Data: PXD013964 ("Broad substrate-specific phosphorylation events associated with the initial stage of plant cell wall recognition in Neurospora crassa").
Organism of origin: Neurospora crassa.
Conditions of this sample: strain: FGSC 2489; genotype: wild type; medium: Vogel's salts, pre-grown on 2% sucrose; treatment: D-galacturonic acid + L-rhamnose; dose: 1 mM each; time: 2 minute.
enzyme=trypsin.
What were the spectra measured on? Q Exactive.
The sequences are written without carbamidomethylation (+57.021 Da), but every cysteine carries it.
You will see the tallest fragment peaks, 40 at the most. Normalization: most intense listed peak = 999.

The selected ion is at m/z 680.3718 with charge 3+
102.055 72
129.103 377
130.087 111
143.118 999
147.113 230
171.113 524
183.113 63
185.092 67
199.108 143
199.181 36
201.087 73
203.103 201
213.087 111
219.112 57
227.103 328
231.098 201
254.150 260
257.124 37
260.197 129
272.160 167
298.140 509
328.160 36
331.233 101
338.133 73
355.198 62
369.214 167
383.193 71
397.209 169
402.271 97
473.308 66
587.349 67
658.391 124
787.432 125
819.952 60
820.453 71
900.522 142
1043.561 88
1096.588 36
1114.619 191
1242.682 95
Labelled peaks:
147.113 → y1
260.197 → y2
331.233 → y3
402.271 → y4
473.308 → y5
587.349 → y6
658.391 → y7
787.432 → y8
900.522 → y9
1043.561 → y10
1114.619 → y11
819.952 → y16++
171.113 → b2
272.160 → b3
129.103 → y1-H2O
130.087 → y1-NH3
1096.588 → y11-H2O
254.150 → b3-H2O
383.193 → b4-H2O
143.118 → a2
199.108 → internal-EP-CO
201.087 → internal-EA
203.103 → internal-TE-CO
213.087 → internal-TE-H2O
227.103 → internal-EP
231.098 → internal-TE
257.124 → internal-ANA
298.140 → internal-PEA
328.160 → internal-ANAA
397.209 → internal-PEAV
102.055 → imm E
820.453 → y16++ isotope
Leading candidate: AVTEPEAVKAE(+14.02)LEANAAAIK (prob. 85%) / something unlisted (prob. 15%)
Elemental formula: C89H151N23O31; Calculated mass: 2038.0946 Da; Matched intensity: 91%; Cleavages seen: 14 of 19; Source protein: 5-methyltetrahydropteroyltriglutamate--homocysteine S-methyltransferase (met-8, Q1K5P6); Position in protein: 370-389; Protein's organism: Neurospora crassa; Precursor neutral mass: 2038.094 Da; Order not fixed by the main ion series: A1-V2, P5-K9